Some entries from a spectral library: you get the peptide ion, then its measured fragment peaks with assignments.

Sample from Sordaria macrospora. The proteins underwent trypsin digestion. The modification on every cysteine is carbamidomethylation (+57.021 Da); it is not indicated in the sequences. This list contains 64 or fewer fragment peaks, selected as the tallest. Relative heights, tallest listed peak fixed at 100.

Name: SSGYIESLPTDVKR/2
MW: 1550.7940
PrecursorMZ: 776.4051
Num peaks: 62
136.076 18 Imm-Y
147.077 1 a(2)
157.061 2 b(2)-H2O
175.071 4 b(2)
175.119 10 y(1)
193.097 6 internal-GY-CO
214.082 10 b(3)-H2O
221.092 3 internal-GY
232.093 11 b(3)
243.134 5 internal-IE
249.159 4 internal-YI-CO
277.153 1 internal-YI
303.213 3 y(2)
308.124 5 internal-SGY
312.155 2 internal-IES-H2O
330.166 2 internal-IES
334.176 3 internal-GYI
349.149 4
350.136 3
367.160 33 a(4)
377.145 4 b(4)-H2O
395.156 23 b(4)
402.283 12 y(3)
403.196 1
406.195 1 internal-YIE
413.203 1 internal-PTDV
421.208 2 internal-SGYI
462.236 2
463.218 3 internal-GYIE
473.201 1
480.246 7 a(5)
490.229 3 b(5)-H2O
506.184 1
508.241 6 b(5)
517.312 1 y(4)
522.789 1 y(9)++
524.198 3
541.298 2 internal-PTDVK
577.263 4
579.329 2 y(10)++
609.285 1 a(6)
619.268 1 b(6)-H2O
637.277 2 b(6)
671.375 1
688.290 2
689.373 3 y(12)++
698.385 4 y(6)-NH3
706.299 3 b(7)-H2O
715.410 100 y(6)
724.313 3 b(7)
801.370 1
819.387 2 b(8)-H2O
827.390 3
828.495 22 y(7)
837.389 1 b(8)
915.526 62 y(8)
1026.555 11 y(9)-H2O
1027.535 1 y(9)-NH3
1044.573 86 y(9)
1045.558 4
1157.651 46 y(10)
1377.716 1
Estimated probability: 99%

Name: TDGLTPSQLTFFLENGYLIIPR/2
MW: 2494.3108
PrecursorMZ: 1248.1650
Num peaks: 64
171.111 3 internal-GL
175.119 9 y(1)
185.093 4 internal-PS
217.082 4 b(2)
255.146 3 y(2)-NH3
272.172 65 y(2)
274.103 18 b(3)
286.140 4 internal-DGL
295.140 8 internal-PSQ-H2O
313.150 18 internal-PSQ
330.131 2
341.182 5
357.139 3
359.192 11 a(4)
369.178 4 b(4)-H2O
375.152 3
385.256 39 y(3)
387.187 8 b(4)
396.187 3
398.241 4
414.198 4 internal-TPSQ
425.206 3
426.238 11 internal-PSQL
442.231 3
452.215 9
460.239 6 a(5)
470.224 15 b(5)-H2O
488.234 11 b(5)
492.251 3
498.339 10 y(4)
509.273 13 internal-LTFF
527.281 8 internal-PSQLT
611.425 13 y(5)
656.340 7
674.348 4 internal-PSQLTF
774.483 4 y(6)
782.361 6 b(8)-H2O
803.405 3
821.420 6
831.511 16 y(7)
895.447 5 b(9)-H2O
896.463 3
945.551 33 y(8)
996.038 3 y(17)-NH3++
996.509 5 b(10)-H2O
1005.055 6
1074.592 42 y(9)
1187.679 46 y(10)
1334.749 57 y(11)
1336.729 3
1481.821 26 y(12)
1482.812 46 y(12) 13C
1483.795 4
1582.869 62 y(13)
1584.836 5
1695.951 29 y(14)
1807.930 2
1825.007 11
1911.029 8 y(16)
1990.068 8 y(17)-H2O
2007.106 20
2008.092 100 y(17)
2009.041 12
2109.180 7
Estimated probability: 99%

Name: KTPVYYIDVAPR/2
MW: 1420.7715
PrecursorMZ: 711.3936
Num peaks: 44
101.107 2 a(1)
129.102 56
136.075 2 Imm-Y
151.087 5
168.112 2
169.134 28 internal-PV-CO
171.113 2 internal-VA
175.119 1 y(1)
185.128 2
196.846 3
197.128 25 internal-PV
199.107 1 internal-TP
212.139 8 b(2)-H2O
213.121 1 b(2)-NH3
230.150 10 b(2)
255.145 4 y(2)-NH3
272.171 4 y(2)
280.165 1 internal-TPV-H2O
298.176 4 internal-TPV
343.208 5 y(3)
360.191 12 internal-PVY
442.277 30 y(4)
461.243 2
495.258 5
523.253 5 internal-PVYY
557.304 15 y(5)
596.823 7 y(10)++
636.333 2
670.389 18 y(6)
702.386 1 parent-H2O++
737.364 1
751.358 5
833.453 42 y(7)
921.468 1
980.495 2
996.514 88 y(8)
1095.584 17 y(9)
1192.636 100 y(10)
1193.622 5
1221.138 2
1249.652 2
1275.669 2 y(11)-H2O
1293.678 12 y(11)
1303.642 2
Estimated probability: 99%

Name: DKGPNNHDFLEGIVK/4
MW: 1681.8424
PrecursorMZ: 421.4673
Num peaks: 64
120.075 11
129.102 47 y(1)-H2O
130.050 3
130.086 20 y(1)-NH3
143.118 16 internal-GI-CO
147.113 41 y(1)
156.077 6
171.113 10 internal-GI
175.119 3
185.165 14
187.071 3 internal-EG
198.124 3
209.092 7
225.098 8 internal-HD-CO
226.119 16 b(2)-H2O
228.171 6 y(2)-H2O
244.129 8 b(2)
246.181 41 y(2)
253.092 5 internal-HD
254.149 4
282.145 4 internal-LEG-H2O
294.181 11
300.155 9 internal-LEG
353.217 4
359.266 4 y(3)
373.665 3 b(7)-NH3++
400.162 4 internal-HDF
403.697 3
416.286 52 y(4)
430.685 6 b(8)-H2O++
431.180 7 b(8)-NH3++
468.241 3
473.719 3
504.225 4 b(9)-H2O++
516.250 4
525.256 4
525.757 7
527.318 25 y(5)-H2O
545.330 24 y(5)
547.255 3
551.280 4
566.286 4
575.290 6
578.230 6 internal-PNNHD
618.227 3
635.253 25
650.349 7
713.319 3
754.328 7
763.344 12 b(7)
765.294 3
782.321 17
797.417 15
843.338 4
878.378 100 b(8)
895.405 7
938.411 5
980.427 8
997.448 42 a(9)
1008.412 8 b(9)-NH3
1025.439 39 b(9)
1032.492 12
1110.532 12 a(10)
1138.531 11 b(10)
Estimated probability: 99%

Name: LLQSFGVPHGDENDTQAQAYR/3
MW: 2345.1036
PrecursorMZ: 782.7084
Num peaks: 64
166.061 2
171.076 2
175.119 5 y(1)
188.102 2 internal-QS-CO
198.087 3 internal-QS-H2O
199.071 2
199.180 32 a(2)
207.123 2 internal-PH-CO
216.097 4 internal-QS
227.175 13 b(2)
235.119 11 internal-PH
242.149 4 internal-LQ
292.128 7 internal-SFG
328.120 2
329.181 2 internal-LQS
338.180 3 y(2)
346.138 2
355.234 5 b(3)
363.202 3
391.199 2 internal-SFGV
403.161 6
407.165 2 internal-PHGD
409.218 7 y(3)
473.247 2
474.237 3
501.247 3
502.239 2
537.280 8 y(4)
608.313 16 y(5)
701.648 4
736.372 13 y(6)
751.379 2
753.328 3
758.319 3
765.275 7
774.373 2
784.325 2
792.844 3
801.849 13
837.423 18 y(7)
879.894 6
880.463 3
883.337 2
951.489 2
952.446 3 y(8)
952.914 4
953.435 11
987.929 3 y(18)-NH3++
1060.962 3
1066.487 7 y(9)
1195.532 11 y(10)
1209.572 2
1310.560 3 y(11)
1311.543 2
1350.530 3
1367.578 34 y(12)
1504.633 17 y(13)
1514.626 23
1583.677 19 y(14)-H2O
1601.691 100 y(14)
1700.748 2 y(15)
1991.878 28 y(18)
2084.895 2
2102.911 22 y(19)-NH3
Estimated probability: 99%